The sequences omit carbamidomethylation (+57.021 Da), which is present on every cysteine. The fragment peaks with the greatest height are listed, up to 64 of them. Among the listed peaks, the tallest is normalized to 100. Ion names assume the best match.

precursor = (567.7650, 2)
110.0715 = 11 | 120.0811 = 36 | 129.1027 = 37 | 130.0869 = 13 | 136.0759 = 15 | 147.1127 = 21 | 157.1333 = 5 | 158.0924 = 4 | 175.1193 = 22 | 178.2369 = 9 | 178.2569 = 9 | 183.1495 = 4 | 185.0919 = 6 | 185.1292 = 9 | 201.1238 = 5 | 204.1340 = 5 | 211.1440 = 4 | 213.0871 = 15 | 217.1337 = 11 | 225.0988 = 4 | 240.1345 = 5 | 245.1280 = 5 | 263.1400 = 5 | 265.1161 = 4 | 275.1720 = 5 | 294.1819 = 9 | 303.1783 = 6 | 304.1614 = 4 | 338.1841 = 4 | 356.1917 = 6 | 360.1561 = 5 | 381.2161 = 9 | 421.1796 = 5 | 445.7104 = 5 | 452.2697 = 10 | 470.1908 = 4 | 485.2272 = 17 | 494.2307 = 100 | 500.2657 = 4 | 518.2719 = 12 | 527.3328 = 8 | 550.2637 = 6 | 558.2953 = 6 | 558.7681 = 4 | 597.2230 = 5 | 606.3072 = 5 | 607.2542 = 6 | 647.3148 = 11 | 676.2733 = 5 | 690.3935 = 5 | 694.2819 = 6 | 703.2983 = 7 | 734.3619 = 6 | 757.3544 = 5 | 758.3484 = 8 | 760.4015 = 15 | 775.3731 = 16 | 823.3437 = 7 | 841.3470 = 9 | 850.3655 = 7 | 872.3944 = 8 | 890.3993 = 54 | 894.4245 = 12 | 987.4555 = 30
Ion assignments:
147.1127	y1 +K
294.1819	y2 +F
381.2161	y3 +S
518.2719	y4 +H
647.3148	y5 +E
775.3731	y6 +Q
890.3993	y7 +D
987.4555	y8 +P
494.2307	y8(2+)
245.1280	b2 +FP
360.1561	b3 +D
841.3470	b7
421.1796	b7(2+)
129.1027	y1-H2O
130.0869	y1-NH3
500.2657	y4-H2O
758.3484	y6-NH3
872.3944	y7-H2O
485.2272	y8-H2O(2+)
823.3437	b7-H2O
217.1337	a2
185.0919	int(PD-CO)
213.0871	int(PD)
225.0988	int(HS)
470.1908	int(PDQE)
694.2819	int(PDQEHS)
110.0715	Imm-H
120.0811	Imm-F
Proposed peptides:
- FPDQEHSFK: 0.99
Formula: C52H71N13O16; Monoisotopic mass: 1133.5142 Da; Precursor neutral mass: 1133.515 Da

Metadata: The sample comes from Moorella thermoacetica ATCC 39073. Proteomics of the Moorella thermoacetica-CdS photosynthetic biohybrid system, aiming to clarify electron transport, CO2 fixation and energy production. Sample conditions: strain: ATCC 39073. enzyme=trypsin. These are HCD spectra acquired on Orbitrap Fusion Lumos.